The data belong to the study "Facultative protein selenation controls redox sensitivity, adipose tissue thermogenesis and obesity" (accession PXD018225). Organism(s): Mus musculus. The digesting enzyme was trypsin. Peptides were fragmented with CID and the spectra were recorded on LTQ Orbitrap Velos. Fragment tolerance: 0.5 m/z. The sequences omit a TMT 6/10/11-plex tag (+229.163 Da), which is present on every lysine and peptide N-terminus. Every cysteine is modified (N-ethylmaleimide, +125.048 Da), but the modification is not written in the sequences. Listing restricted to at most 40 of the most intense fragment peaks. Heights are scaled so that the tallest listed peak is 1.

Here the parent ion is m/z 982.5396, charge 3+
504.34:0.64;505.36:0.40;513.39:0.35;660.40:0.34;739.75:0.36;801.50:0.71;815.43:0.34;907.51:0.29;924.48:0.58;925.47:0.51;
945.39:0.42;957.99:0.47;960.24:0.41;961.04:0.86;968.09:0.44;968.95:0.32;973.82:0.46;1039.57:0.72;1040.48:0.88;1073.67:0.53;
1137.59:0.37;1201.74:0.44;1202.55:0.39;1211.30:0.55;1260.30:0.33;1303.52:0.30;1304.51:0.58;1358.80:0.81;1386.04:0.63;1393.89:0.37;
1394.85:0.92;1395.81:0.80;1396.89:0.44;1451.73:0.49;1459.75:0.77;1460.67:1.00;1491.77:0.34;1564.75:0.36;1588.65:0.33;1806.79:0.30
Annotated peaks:
* 957.99 = y13++
* 1211.30 = y17++
* 801.50 = b5
* 815.43 = b10++
* 945.39 = b12++
* 1201.74 = b16++
* 1137.59 = y16++ or b15++
Peptide call: PVVFETEKLQMEQQQQLQQR, 99%
Calculated monoisotopic mass: 2944.5846 Da
Share of listed intensity explained: 16%
Bond coverage: 6 of 19
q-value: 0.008
Order not fixed by the main ion series: P1-V3, F4-E5, T6-E7, K8-Q10, M11-E12, L17-R20